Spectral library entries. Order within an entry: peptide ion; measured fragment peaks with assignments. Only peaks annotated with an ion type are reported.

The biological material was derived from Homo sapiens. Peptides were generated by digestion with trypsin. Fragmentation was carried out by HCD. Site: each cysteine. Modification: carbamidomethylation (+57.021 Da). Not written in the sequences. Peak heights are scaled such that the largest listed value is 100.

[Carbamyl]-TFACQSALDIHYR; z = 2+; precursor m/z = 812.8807
120.0810 58 immonium F
133.0428 19 immonium C(cam)
136.0756 9 immonium Y
175.1188 29 y1
274.1192 80 b2-H2O
289.0956 18 int. CQ
292.1299 49 b2
338.1817 37 y2
363.1664 76 b3
475.2427 48 y3
523.1999 15 b4
588.3267 51 y4
631.8022 38 y10(2+)
667.3243 30 y11(2+)
703.3531 44 y5
720.2827 10 b6-H2O
732.3464 11 y12-NH3(2+)
738.2904 9 b6
740.8569 32 y12(2+)
804.3789 23 parent-NH3(2+)
816.4410 39 y6
887.4766 47 y7
974.5074 100 y8
1085.5455 16 y9-NH3
1102.5640 53 y9
1262.6013 67 y10
1333.6437 32 y11
Confidence: firm, 99%

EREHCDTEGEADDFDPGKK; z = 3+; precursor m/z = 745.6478
186.1238 10 int. GK
275.2078 3 y2
283.1762 21 int. PGK
356.6450 4 b5(2+)
405.1532 4 b6-H2O(2+)
411.2712 3 y4-H2O
414.1581 19 b6(2+)
429.2818 100 y4
455.6767 14 b7-H2O(2+)
464.6815 11 b7(2+)
520.2000 10 b8-H2O(2+)
529.2042 15 b8(2+)
544.3098 3 y5
548.7078 4 b9-H2O(2+)
552.2526 18 b4
557.7144 15 b9(2+)
613.2275 5 b10-H2O(2+)
622.2357 21 b10(2+)
648.7471 3 b11-H2O(2+)
657.7535 9 b11(2+)
691.3805 7 y6
712.2838 4 b5
715.2656 10 b12(2+)
739.6379 7 parent-H2O(3+)
739.9769 12 parent-NH3(3+)
763.7730 3 b13-H2O(2+)
772.7807 13 b13(2+)
806.3981 8 y7
827.3079 12 b6
894.8251 8 b15-H2O(2+)
903.8300 26 b15(2+)
921.4308 13 y8
928.3541 3 b7
992.4677 19 y9
1057.3959 7 b8
1121.5081 3 y10
1178.5334 12 y11
1243.4652 6 b10
1408.6102 3 y13
Confidence: good, 90%
Runners-up: REEHCDTEGEADDFDPGKK [speculative, 10%]